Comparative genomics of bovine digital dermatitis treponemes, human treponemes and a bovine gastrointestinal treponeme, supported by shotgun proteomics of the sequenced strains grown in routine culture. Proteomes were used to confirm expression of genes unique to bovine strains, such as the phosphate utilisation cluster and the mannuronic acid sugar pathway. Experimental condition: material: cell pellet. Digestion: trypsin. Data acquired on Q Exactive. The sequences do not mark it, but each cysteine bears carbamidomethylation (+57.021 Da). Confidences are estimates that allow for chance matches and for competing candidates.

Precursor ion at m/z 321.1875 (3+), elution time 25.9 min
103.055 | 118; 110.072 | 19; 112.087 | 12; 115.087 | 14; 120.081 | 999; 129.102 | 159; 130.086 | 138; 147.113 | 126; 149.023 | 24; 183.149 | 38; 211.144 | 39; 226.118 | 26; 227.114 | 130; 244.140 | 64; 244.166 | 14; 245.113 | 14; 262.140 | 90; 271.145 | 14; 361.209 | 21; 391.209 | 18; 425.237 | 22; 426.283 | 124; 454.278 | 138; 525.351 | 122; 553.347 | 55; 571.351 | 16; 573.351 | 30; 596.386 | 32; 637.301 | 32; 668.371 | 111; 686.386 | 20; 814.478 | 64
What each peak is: y1 at 147.113; y2 at 262.140; y3 at 361.209; y7 at 814.478; b3 at 391.209; y1-H2O at 129.102; y1-NH3 at 130.086; y2-NH3 at 245.113; internal-PL-CO at 183.149; internal-PL at 211.144; internal-SR at 244.140; internal-PLVD at 425.237; internal-SRPL at 454.278; immonium R-NH3 at 112.087; immonium F at 120.081
Candidates:
1. FSRPLVDK 99%
Mods: none
Precursor error: +1.5 ppm
Share of listed intensity explained: 68%
Cleavages seen: 5 of 7
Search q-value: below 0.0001
Neutral mass: 960.541 Da
Order not fixed by the main ion series: S2-R3, P4-L5